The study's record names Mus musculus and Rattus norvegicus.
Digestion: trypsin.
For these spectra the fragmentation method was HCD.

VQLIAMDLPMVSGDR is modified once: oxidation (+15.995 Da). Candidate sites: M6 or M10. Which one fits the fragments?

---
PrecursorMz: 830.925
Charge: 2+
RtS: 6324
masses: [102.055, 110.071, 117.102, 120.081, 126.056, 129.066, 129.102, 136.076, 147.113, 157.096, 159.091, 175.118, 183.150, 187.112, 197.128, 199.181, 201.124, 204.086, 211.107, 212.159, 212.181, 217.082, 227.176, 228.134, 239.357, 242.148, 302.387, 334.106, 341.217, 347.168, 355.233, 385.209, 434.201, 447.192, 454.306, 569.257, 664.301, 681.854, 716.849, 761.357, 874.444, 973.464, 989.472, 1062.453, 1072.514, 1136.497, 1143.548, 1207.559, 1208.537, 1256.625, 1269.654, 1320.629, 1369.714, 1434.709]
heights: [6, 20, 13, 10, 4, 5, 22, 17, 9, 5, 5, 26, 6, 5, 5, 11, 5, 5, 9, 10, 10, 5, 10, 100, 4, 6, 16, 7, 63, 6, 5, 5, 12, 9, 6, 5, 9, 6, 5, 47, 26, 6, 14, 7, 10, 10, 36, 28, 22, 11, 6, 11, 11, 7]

VQLIAM(+15.99)DLPMVSGDR, with M6 as the site. The signal assigned to y7 at 761.357, y8 at 874.444 and y9 at 989.472 is compatible with M6 and not with M10.

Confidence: 99%
Ion assignments:
b2 228.134
b3 341.217
y7 761.357
y11-CH4SO 1143.548
y11 1207.559
y1 175.118
y8 874.444
y9 989.472
y4 434.201
y12 1320.629
int(LI-CO) 199.181
y12-CH4SO 1256.625
y13-CH4SO 1369.714
y10-CH4SO 1072.514
int(LI) 227.176
y10 1136.497
int(IAM(+15.99)D) 447.192
b2-NH3 211.107
y6 664.301
int(AM(+15.99)D) 334.106
b4 454.306
y3 347.168
int(QL) 242.148
int(QLI) 355.233